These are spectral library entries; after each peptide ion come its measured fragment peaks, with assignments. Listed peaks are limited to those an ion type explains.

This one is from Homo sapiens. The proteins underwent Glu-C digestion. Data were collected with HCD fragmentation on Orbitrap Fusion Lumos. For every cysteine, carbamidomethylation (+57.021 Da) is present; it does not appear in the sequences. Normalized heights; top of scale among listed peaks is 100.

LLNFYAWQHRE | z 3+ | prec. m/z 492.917
(826.395,100) y6
(199.181,92) a2
(989.458,77) y7
(755.358,69) y5
(234.124,67) int(NF-CO)
(569.278,49) y4
(136.076,36) imm(Y)
(625.789,35) y9^2
(441.221,34) y3
(262.119,31) int(NF)
(495.234,31) y7^2
(425.182,29) int(NFY)
(120.081,24) imm(F)
(568.768,23) y8^2
(227.176,23) b2
(228.134,21) int(LN)
(413.702,17) y6^2
(304.162,15) y2
(682.331,15) y10^2
(1136.525,14) y8
(148.061,14) y1
(159.092,13) imm(W)
(283.144,13) int(FY-CO)
(378.183,12) y5^2
(496.221,11) int(NFYA)
(617.276,11) y9-NH3^2
(311.139,8) int(FY)
(375.203,7) int(LNF)
(110.071,6) imm(H)
(809.369,6) y6-NH3
(130.050,6) y1-H2O
(972.434,6) y7-NH3
(341.219,6) b3
(102.055,6) imm(E)
(552.255,5) y4-NH3
(207.113,5) int(YA-CO)
(200.139,5) int(LN-CO)
(382.177,5) int(FYA)
(369.670,4) y5-NH3^2
(424.194,4) y3-NH3
(235.108,4) int(YA)
Estimated probability: 0.99

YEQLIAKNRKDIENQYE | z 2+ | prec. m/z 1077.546
(1069.034,100) prec-NH3^2
(421.172,81) b3
(922.486,76) b15^2
(1004.021,70) b16^2
(1507.748,64) y12
(534.256,49) b4
(1068.542,32) prec-H2O^2
(1359.736,31) b11
(1308.618,28) y10
(1436.712,28) y11
(858.458,25) b14^2
(931.492,25) y15^2
(1620.831,25) y13
(1601.860,20) b13
(293.113,19) b2
(913.976,17) b15-NH3^2
(995.510,17) b16-NH3^2
(801.436,16) b13^2
(1244.709,16) b10
(1472.820,15) b12
(1490.723,14) y12-NH3
(506.261,13) a4
(647.341,12) b5
(243.109,12) int(NQ)
(136.076,11) imm(Y)
(265.119,10) a2
(242.150,9) int(QL)
(1194.575,9) y9
(1715.904,9) b14
(680.373,9) b11^2
(1116.616,8) b9
(718.377,8) b6
(1291.597,8) y10-NH3
(810.923,7) y13^2
(1038.476,7) y8
(849.947,7) b14-NH3^2
(553.225,7) y4
(619.346,7) a5
(736.914,6) b12^2
(1733.914,6) y14
(311.124,6) y2
(754.379,6) y12^2
(372.151,5) int(ENQ)
(795.352,5) y6
(439.182,5) y3
(1419.690,5) y11-NH3
(995.016,5) b16-H2O^2
(371.193,5) int(EQL)
Estimated probability: 0.99

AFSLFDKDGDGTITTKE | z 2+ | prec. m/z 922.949
(276.157,100) y2
(306.146,68) b3
(288.135,58) b3-H2O
(478.253,55) y4
(191.118,55) a2
(219.113,53) b2
(377.205,48) y3
(120.081,43) imm(F)
(401.221,35) b4-H2O
(809.430,30) b7
(749.407,24) y7
(1164.587,24) y11
(419.231,24) b4
(1036.481,21) y10
(1279.611,19) y12
Estimated probability: 0.99

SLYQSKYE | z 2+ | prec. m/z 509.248
(173.129,100) a2
(136.076,64) imm(Y)
(526.251,28) y4
(201.124,23) b2
(148.061,23) y1
(817.373,22) y6
(216.135,19) int(SK)
(292.130,19) int(YQ)
(637.285,14) y5-NH3
(654.310,13) y5
(86.097,13) imm(L/I)
(311.124,9) y2
(439.219,9) y3
(636.299,9) y5-H2O
(84.081,8) imm(K-NH3)
(130.050,7) y1-H2O
(507.257,6) int(YQSK)
(409.191,6) y6^2
(84.045,6) imm(E-H2O)
(102.055,5) imm(E)
(379.162,4) int(YQS)
(379.198,4) int(SKY)
(400.678,4) y6-NH3^2
(326.183,4) int(QSK-H2O)
(198.124,3) int(SK-H2O)
(101.071,3) imm(Q)
(364.188,3) b3
(344.193,3) int(QSK)
(361.188,2) int(SKY-H2O)
Estimated probability: 0.99

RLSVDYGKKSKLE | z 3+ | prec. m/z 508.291
(571.321,100) b5
(476.778,65) y8^2
(148.061,26) y1
(136.076,20) imm(Y)
(604.367,17) y5
(631.866,13) b11^2
(791.405,13) b7
(261.145,12) y2
(688.407,11) b12^2
(502.620,11) prec-NH3^3
(679.402,11) b12-H2O^2
(502.290,10) prec-H2O^3
(395.246,10) y7^2
(919.500,9) b8
(476.272,8) y4
(186.124,7) int(GK)
(789.484,7) y7
(734.384,7) b6
(456.294,7) b4
(130.050,6) y1-H2O
(366.735,5) y6^2
(554.295,5) b5-NH3
(467.772,5) y8-H2O^2
(524.302,5) b9^2
(216.135,5) int(KS)
(357.225,4) b3
(567.818,4) b10^2
(344.230,4) int(KKS)
(102.055,3) imm(E)
(457.313,3) int(KSKL)
(763.410,3) a7
(732.462,2) y6
(428.299,2) a4
Estimated probability: 0.99